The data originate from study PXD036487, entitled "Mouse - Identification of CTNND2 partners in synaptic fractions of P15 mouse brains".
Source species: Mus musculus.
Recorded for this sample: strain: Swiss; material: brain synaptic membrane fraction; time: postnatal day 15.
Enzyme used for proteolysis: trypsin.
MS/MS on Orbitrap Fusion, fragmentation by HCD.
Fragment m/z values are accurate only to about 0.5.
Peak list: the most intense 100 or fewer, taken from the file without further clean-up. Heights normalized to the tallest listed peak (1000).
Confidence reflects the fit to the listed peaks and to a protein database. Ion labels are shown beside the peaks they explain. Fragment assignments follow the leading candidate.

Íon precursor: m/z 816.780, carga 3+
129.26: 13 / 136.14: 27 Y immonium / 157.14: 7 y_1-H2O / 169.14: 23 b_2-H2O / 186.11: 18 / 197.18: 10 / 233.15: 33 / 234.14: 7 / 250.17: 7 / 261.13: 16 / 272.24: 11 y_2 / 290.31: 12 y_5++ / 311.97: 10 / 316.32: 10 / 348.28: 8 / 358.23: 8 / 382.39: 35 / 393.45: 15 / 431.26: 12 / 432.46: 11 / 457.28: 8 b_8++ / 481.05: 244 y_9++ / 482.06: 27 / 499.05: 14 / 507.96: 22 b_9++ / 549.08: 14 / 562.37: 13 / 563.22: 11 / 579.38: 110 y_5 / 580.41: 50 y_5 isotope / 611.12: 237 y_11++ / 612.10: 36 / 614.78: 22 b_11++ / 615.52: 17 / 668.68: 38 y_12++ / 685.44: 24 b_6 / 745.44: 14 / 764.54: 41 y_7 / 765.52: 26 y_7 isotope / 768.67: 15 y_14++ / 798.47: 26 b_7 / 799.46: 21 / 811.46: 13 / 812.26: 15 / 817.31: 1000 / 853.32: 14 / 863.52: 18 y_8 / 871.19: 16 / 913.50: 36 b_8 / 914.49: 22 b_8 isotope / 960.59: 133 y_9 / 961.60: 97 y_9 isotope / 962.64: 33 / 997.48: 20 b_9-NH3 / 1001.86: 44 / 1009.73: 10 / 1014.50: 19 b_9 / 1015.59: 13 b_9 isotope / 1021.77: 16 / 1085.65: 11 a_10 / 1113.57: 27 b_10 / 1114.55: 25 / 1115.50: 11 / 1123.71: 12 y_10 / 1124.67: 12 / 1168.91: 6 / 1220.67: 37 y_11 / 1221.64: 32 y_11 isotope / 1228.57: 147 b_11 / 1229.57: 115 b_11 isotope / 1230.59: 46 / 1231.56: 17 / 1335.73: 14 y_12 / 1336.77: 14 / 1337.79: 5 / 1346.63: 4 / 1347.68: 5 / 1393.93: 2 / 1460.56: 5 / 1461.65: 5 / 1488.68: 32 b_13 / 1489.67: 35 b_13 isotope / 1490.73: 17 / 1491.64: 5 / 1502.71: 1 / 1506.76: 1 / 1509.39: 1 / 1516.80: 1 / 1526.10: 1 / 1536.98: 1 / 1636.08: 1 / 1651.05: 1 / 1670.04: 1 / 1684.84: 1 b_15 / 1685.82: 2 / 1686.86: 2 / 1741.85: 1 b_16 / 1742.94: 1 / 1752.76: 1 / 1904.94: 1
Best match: GERQTIIDTVDPYPVGKPPLPR
Estimated confidence: 99%
Modified residues: none | Elemental formula: C110H178N30O33 | Theoretical neutral mass: 2447.3173 Da | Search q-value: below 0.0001 | Protein: Rap guanine nucleotide exchange factor 2 (Rapgef2, A0A0A6YWG7) | Location: 137-158 | Precursor neutral mass: 2447.318 Da | Residues the ladder does not order: G1-I6, P18-L20, P21-R22